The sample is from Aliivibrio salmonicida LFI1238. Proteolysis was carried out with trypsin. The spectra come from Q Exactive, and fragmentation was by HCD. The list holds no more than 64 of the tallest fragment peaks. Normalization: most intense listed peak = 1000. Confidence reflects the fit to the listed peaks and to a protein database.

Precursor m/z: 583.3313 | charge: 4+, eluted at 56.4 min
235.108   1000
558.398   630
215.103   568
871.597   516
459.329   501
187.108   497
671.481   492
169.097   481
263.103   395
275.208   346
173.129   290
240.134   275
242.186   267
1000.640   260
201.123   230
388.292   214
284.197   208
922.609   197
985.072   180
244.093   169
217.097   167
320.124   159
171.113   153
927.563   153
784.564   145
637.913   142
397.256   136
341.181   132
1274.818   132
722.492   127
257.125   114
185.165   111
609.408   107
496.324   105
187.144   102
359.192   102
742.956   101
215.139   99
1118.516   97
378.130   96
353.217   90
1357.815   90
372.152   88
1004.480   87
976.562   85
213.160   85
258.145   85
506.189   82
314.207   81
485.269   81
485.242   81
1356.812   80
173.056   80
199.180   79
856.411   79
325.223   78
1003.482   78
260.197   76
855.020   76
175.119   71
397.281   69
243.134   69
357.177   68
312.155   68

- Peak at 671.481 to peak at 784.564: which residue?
  That is a gap of 113.083, so it matches leucine or isoleucine (L/I) (residue mass 113.084).

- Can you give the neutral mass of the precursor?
  2329.296 Da [(m/z − 1.00728) × 4].

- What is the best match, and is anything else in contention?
  VDFDGAQLKENLESLLVALKK [99%]

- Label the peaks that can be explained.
  275.208 = y(2) | 388.292 = y(3) | 459.329 = y(4) | 558.398 = y(5) | 671.481 = y(6) | 784.564 = y(7) | 871.597 = y(8) | 1000.640 = y(9) | 1356.812 = y(12) | 742.956 = y(13)++ | 927.563 = y(17)++ | 985.072 = y(18)++ | 215.103 = b(2) | 855.020 = y(15)-NH3++ | 976.562 = y(18)-NH3++ | 187.108 = a(2) | 171.113 = int. VA | 173.056 = int. DG | 173.129 = int. SL-CO | 185.165 = int. LV-CO | 201.123 = int. SL | 213.160 = int. LV | 215.139 = int. LE-CO | 235.108 = int. DF-CO | 240.134 = int. KE-H2O | 242.186 = int. LK | 243.134 = int. LE | 244.093 = int. EN | 257.125 = int. GAQ | 258.145 = int. KE | 263.103 = int. DF | 284.197 = int. LVA | 314.207 = int. SLL | 320.124 = int. FDG | 357.177 = int. ENL | 372.152 = int. DGAQ | 378.130 = int. DFD | 397.281 = int. LLVA | 485.269 = int. LKEN | 1357.815 = y(12) iso1

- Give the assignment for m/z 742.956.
  m/z 742.956 is labelled y(13)++, which refers to the last 13 residues (KENLESLLVALKK), charge 2+.

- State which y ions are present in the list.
  y2, y3, y4, y5, y6, y7, y8, y9, y12, y13, y17 and y18.

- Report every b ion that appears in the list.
  b2.